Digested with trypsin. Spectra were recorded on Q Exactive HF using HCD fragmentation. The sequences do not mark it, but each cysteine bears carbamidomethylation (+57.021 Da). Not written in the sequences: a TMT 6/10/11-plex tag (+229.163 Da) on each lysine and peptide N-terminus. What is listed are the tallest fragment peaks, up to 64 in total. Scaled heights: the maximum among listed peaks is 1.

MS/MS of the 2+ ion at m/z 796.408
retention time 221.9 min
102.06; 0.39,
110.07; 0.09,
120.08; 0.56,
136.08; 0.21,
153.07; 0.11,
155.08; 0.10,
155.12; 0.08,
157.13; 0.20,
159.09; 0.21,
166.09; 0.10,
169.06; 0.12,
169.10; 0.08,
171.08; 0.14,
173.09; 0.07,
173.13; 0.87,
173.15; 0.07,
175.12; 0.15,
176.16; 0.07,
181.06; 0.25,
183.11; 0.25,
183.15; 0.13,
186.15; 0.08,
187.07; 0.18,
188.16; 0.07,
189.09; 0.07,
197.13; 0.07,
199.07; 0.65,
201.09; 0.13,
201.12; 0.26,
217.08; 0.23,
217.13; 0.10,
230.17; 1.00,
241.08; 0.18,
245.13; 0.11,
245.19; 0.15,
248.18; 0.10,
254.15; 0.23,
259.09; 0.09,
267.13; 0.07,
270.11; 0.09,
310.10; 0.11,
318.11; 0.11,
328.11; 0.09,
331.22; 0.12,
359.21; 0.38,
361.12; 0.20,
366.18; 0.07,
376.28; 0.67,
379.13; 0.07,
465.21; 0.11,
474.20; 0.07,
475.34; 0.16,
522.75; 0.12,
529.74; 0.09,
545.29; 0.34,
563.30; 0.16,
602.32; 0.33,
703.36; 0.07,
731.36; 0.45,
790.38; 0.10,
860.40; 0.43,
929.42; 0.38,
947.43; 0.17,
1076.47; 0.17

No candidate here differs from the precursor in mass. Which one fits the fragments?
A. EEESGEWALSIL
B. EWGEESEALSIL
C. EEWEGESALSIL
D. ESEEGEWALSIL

EWGEESEALSIL, listed as B. Number of matched b and y ions: 3 for A, 8 for B, 4 for C and 3 for D.

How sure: 99%
Fragment assignments: 245.19 is y2+; 359.21 is b1+; 545.29 is b2+; 602.32 is b3+; 731.36 is b4+; 860.40 is b5+; 947.43 is b6+; 1076.47 is b7+; 929.42 is b6-H2O+; 331.22 is a1+; 703.36 is a4+; 102.06 is imm E; 159.09 is imm W; 230.17 is intact tag